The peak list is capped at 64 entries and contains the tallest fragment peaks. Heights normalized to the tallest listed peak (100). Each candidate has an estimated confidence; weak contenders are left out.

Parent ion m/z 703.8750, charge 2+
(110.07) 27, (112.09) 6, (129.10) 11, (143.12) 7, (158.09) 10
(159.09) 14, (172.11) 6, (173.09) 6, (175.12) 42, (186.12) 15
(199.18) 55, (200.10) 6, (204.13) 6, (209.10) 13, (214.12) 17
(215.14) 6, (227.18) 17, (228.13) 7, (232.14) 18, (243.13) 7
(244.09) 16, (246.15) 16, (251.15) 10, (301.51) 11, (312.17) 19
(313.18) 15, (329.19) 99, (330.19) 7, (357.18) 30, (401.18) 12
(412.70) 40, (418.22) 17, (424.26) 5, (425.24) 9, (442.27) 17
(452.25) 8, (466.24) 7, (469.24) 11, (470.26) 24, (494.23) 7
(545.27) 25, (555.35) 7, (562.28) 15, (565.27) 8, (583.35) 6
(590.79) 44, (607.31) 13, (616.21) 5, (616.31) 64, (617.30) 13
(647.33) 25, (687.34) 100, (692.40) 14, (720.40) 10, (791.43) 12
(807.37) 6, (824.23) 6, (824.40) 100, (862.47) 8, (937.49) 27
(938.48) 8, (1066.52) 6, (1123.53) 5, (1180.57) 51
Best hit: LLGGEIHAASEPGR
Est. probability: 0.99
Other possibilities: none in contention
Modified residues: none | Formula: C60H99N19O20 | Calculated mass: 1405.7314 Da | Precursor error: +2.9 ppm | Intensity explained: 79% | Bond coverage: 12 of 13 | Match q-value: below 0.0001 | Taxon: Streptomyces peucetius | Precursor neutral mass: 1405.735 Da | Order not fixed by the main ion series: S10-E11
Identified fragments: y1+ +R (175.12), y2+ +G (232.14), y3+ +P (329.19), y5+ +SE (545.27), y6+ +A (616.31), y7+ +A (687.34), y8+ +H (824.40), y8++ (412.70), y9+ +I (937.49), y9++ (469.24), y10+ +E (1066.52), y11++ +G (562.28), y12+ +G (1180.57), y12++ (590.79), y13++ +L (647.33), b2+ +LL (227.18), b5+ +GGE (470.26), b6+ +I (583.35), b7+ +H (720.40), b8+ +A (791.43), b9+ +A (862.47), y1-NH3+ (158.09), y3-NH3+ (312.17), y8-NH3+ (807.37), b5-H2O+ (452.25), a2+ (199.18), a5+ (442.27), a6+ (555.35), internal HA (209.10), internal EI-CO (215.14), internal LGG (228.13), internal EI (243.13), internal GGE (244.09), internal IH (251.15), internal LGGE (357.18), imm. H (110.07), imm. R-NH3 (112.09)

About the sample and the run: The sample analysed here came from Streptomyces peucetius subsp. caesius. Protein cleavage by trypsin. Tandem mass spectra were obtained on Q Exactive HF by means of HCD fragmentation.